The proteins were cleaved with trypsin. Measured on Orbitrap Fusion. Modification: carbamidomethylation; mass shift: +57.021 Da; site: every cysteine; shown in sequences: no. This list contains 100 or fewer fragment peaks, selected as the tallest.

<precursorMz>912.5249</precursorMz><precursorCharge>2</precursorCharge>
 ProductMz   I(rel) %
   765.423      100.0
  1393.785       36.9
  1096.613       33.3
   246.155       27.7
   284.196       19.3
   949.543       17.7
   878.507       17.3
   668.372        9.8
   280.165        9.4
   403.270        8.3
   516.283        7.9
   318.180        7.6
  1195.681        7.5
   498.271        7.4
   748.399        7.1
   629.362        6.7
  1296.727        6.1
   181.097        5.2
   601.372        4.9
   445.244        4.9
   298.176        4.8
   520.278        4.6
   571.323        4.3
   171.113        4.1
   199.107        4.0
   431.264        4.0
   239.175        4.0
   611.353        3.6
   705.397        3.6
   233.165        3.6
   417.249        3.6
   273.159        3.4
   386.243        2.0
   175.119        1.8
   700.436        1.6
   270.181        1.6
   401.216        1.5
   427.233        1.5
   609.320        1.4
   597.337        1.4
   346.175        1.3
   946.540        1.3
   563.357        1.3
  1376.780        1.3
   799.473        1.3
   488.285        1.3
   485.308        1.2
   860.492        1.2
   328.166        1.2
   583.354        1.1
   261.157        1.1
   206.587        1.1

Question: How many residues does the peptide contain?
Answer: The peptide has 17 residues.

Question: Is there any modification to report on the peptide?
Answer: No modification to report.

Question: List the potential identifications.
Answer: LGLFPTVFALPPPLDAR (0.99)

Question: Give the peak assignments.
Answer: 171.113 is b2 | 175.119 is y1 | 181.097 is int. PT-H2O | 199.107 is int. PT | 233.165 is int. LF-CO | 246.155 is y2 | 261.157 is int. LF | 280.165 is int. PTV-H2O | 284.196 is b3 | 298.176 is int. PTV | 318.180 is int. GLF | 328.166 is int. FPT-H2O | 346.175 is int. FPT | 403.270 is a4 | 431.264 is b4 | 445.244 is int. FPTV | 516.283 is int. PTVFA | 520.278 is int. PPPLD | 571.323 is y5 | 601.372 is a6 | 611.353 is b6-H2O | 629.362 is b6 | 668.372 is y6 | 748.399 is y7-NH3 | 765.423 is y7 | 860.492 is y8-H2O | 878.507 is y8 | 946.540 is b9 | 949.543 is y9 | 1096.613 is y10 | 1195.681 is y11 | 1296.727 is y12 | 1393.785 is y13

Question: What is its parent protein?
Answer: tRNA nucleotidyltransferase/poly(A) polymerase RNA and SrmB- binding domain-containing protein (CHLRE_17g726000v5, A0A2K3CQM4), residues 17 to 33.

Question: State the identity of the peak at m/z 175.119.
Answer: The signal at m/z 175.119 corresponds to y1, namely the last residue (R), charge 1+.

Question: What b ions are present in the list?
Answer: b2, b3, b4, b6 and b9.

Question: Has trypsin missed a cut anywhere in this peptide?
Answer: It has none.